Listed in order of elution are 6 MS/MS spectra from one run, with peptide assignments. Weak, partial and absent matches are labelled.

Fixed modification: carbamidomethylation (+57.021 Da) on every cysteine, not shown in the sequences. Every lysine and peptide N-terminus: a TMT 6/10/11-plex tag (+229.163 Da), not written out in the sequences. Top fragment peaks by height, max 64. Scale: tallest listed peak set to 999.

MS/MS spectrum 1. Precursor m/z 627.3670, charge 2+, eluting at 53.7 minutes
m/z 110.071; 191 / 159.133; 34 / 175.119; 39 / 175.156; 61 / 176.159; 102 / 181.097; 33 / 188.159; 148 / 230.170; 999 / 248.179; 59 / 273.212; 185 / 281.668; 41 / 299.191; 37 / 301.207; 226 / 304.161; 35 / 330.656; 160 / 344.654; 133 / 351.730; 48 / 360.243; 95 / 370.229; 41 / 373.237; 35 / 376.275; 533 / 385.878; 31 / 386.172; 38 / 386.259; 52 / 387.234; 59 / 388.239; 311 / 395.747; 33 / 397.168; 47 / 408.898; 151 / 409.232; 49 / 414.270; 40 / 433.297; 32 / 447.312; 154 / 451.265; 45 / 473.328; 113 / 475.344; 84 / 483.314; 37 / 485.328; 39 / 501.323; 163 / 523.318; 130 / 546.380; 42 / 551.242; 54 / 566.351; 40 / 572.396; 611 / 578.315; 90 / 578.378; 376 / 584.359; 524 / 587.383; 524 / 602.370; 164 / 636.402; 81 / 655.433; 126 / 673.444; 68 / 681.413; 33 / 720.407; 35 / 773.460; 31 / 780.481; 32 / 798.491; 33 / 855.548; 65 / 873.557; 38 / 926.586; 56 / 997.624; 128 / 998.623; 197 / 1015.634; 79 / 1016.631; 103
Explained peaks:
y1 376.275
y2 475.344
y3 572.396
b1 301.207
b2 388.239
b3 501.323
y4-H3PO4 655.433
y6-H3PO4 855.548
b2-H2O 370.229
b3-H2O 483.314
b4-H3PO4 584.359
b5-H3PO4 681.413
b6-H3PO4 780.481
a1 273.212
a2 360.243
a3 473.328
precursor-H3PO4^2+ 578.378
intact tag 230.170
Interpretation: ASLT(ph)PVK 99%
Cleavages seen: 6 of 6

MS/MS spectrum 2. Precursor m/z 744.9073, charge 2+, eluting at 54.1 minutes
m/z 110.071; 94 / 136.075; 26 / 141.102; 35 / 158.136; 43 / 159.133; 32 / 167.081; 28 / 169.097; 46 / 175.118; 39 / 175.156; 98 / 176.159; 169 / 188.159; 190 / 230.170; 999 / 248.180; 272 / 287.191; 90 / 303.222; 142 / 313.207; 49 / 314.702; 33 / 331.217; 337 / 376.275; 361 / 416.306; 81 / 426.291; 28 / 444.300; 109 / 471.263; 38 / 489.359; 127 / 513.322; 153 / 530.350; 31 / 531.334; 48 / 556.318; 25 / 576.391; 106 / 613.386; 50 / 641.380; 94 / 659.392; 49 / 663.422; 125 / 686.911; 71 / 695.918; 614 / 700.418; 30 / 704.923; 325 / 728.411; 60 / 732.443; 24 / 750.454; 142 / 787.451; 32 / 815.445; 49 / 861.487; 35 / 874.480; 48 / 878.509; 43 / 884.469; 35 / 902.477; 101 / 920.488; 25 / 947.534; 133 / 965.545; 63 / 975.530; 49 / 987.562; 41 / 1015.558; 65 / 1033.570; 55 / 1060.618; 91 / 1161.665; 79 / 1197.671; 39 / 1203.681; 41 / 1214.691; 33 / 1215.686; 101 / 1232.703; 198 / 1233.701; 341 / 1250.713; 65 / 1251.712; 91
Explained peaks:
y1 376.275
y2 489.359
y3 576.391
y4 663.422
y5 750.454
y6 878.509
b1 331.217
b2 444.300
y5-H2O 732.443
y6-NH3 861.487
y7-H3PO4 947.534
y8-H3PO4 1060.618
b2-H2O 426.291
b3-H3PO4 513.322
b4-H3PO4 641.380
b5-H3PO4 728.411
b6-H3PO4 815.445
b7-H3PO4 902.477
b8-H3PO4 1015.558
a1 303.222
a2 416.306
precursor-H3PO4^2+ 695.918
intact tag 230.170
Interpretation: TIS(ph)QSSSLK 95%; alternatively TISQS(ph)SSLK 5%
Localization is not certain.
Cleavages seen: 8 of 8

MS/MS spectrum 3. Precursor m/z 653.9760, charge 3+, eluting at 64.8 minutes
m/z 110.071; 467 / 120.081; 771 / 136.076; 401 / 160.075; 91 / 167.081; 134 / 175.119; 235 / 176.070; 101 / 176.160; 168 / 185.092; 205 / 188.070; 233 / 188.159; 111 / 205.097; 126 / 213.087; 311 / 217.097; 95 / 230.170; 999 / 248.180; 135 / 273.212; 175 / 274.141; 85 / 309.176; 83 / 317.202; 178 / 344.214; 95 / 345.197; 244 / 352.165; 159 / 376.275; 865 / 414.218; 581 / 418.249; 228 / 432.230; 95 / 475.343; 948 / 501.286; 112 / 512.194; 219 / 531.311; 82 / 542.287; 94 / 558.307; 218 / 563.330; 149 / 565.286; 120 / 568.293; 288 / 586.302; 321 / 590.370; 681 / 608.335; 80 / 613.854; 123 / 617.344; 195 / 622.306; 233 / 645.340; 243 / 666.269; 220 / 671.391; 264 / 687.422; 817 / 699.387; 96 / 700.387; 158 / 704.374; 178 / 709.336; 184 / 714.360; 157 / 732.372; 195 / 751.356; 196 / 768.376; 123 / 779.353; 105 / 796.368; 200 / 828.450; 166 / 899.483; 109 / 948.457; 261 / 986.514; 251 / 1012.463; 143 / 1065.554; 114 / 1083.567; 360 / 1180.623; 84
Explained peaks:
y1 376.275
y2 475.343
y3 590.370
y4 687.422
y4^2+ 344.214
b1 317.202
b2 418.249
b3 565.286
b4 622.306
b5 709.336
b6 796.368
b3-CH4SO 501.286
b4-CH4SO 558.307
b5-CH4SO 645.340
b6-CH4SO 732.372
b8-H3PO4 1012.463
a6 768.376
imm. F 120.081
imm. Y 136.076
intact tag 230.170
Interpretation: STM(ox)GSSFS(ph)YPDVK 80%; alternatively STM(ox)GSSFSY(ph)PDVK 15%
Localization is not certain.

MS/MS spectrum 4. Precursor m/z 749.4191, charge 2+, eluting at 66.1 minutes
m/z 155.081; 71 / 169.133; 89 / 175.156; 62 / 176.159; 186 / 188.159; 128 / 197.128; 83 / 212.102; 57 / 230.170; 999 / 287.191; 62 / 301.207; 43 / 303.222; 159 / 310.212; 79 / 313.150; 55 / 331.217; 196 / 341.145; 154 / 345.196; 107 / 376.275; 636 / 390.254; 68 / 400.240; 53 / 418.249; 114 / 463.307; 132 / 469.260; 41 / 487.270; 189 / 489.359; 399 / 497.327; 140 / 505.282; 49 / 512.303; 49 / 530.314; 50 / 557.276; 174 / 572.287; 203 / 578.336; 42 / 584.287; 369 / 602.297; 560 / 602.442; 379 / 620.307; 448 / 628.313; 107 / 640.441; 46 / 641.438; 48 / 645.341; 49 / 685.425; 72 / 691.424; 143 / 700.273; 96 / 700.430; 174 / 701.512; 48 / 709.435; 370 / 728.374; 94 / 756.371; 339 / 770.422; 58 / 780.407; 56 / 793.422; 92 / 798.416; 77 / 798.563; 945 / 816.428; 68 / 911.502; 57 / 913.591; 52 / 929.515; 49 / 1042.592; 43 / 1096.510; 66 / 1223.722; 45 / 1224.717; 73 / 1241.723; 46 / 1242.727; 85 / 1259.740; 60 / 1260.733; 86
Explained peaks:
y1 376.275
y2 489.359
y3 602.442
y4 701.512
y5 798.563
y6 913.591
b1 331.217
b2 418.249
b4 700.273
b2-H2O 400.240
b3-H3PO4 487.270
b4-H3PO4 602.297
b6-H3PO4 798.416
b7-H3PO4 911.502
a1 303.222
a2 390.254
precursor-H3PO4^2+ 700.430
int. PV-CO 169.133
int. PV 197.128
int. PVL 310.212
intact tag 230.170
Interpretation: TSS(ph)DPVLLK 95%; alternatively TS(ph)SDPVLLK 5%
Localization is not certain.
Cleavages seen: 8 of 8

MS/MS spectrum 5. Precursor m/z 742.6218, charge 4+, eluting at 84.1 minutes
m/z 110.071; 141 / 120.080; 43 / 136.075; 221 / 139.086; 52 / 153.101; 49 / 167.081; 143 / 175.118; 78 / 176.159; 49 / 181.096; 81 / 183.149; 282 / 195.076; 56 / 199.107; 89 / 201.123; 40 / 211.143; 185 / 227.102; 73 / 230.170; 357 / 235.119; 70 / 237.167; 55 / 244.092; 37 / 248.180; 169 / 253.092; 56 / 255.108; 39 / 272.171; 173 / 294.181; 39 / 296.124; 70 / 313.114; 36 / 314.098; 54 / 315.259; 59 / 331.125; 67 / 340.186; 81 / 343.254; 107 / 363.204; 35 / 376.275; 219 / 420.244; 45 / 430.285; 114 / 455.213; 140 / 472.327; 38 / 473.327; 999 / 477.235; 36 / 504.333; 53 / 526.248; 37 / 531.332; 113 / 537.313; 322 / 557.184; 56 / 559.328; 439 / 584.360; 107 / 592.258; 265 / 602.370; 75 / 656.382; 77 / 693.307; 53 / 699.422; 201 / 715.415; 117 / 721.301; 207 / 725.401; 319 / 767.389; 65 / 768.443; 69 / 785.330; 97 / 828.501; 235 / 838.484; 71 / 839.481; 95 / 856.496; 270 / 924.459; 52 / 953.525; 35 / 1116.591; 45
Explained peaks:
y1 376.275
y2 473.327
y2^2+ 237.167
y3 602.370
y4 699.422
y7^2+ 526.248
b1 343.254
b2 430.285
b3 559.328
b4 656.382
b6 856.496
y3-H2O 584.360
y5-H3PO4 768.443
y6-H3PO4 839.481
y6-H3PO4^2+ 420.244
y7-H3PO4 953.525
y8-H3PO4 1116.591
b5-H2O 725.401
b6-H2O 838.484
a1 315.259
a3 531.332
a6 828.501
int. LP-CO 183.149
int. EP-CO 199.107
int. SL 201.123
int. LP 211.143
int. EP 227.102
int. QD 244.092
int. DSQ-H2O 313.114
int. DSQ 331.125
int. PIE 340.186
int. PIED 455.213
imm. Y 136.075
intact tag 230.170
Interpretation: LSEPSLPIEDSQDLYNAS(ph)PEPK 99%
Cleavages seen: 10 of 21

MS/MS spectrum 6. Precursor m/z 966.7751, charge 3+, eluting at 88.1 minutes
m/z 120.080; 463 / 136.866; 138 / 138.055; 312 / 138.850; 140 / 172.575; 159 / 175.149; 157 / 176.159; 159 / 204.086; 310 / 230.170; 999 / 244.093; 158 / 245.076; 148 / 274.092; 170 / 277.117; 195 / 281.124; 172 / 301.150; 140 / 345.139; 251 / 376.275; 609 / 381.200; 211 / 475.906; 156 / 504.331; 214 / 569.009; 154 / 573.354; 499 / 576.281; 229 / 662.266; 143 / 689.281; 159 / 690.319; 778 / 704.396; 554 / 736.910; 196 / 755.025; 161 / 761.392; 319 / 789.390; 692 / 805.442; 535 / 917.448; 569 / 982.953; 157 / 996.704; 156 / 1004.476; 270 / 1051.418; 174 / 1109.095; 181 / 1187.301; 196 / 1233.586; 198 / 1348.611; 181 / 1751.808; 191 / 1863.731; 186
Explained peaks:
y1 376.275
y2 504.331
b2 576.281
b3 690.319
b4 789.390
b5 917.448
b6 1004.476
b8 1233.586
b9 1348.611
y3-H3PO4 573.354
y4-H3PO4 704.396
y5-H3PO4 805.442
a4 761.392
int. QD 244.093
int. DE 245.076
int. EF 277.117
int. TQD 345.139
imm. F 120.080
intact tag 230.170
Interpretation: WCNVQSTQDEFEELTMS(ph)QK 99%
Cleavages seen: 9 of 18

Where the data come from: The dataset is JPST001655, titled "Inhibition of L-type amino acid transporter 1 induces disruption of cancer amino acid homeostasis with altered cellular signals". Sample source (organism): Homo sapiens. Phosphoproteomics of three human biliary tract cancer cell lines treated briefly with the LAT1 inhibitor JPH203 versus untreated controls. Cells were treated for 15 or 30 minutes to find immediate phosphorylation signaling changes. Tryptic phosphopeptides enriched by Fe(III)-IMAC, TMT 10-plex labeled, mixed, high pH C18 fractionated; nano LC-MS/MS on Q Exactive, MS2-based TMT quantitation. Sample details: material: biliary tract cancer cells; strain: KKU-213; time: 30 min; extract: Fe(III)-IMAC phosphopeptide enrichment. Proteins were subjected to digestion with trypsin. Instrument: Q Exactive.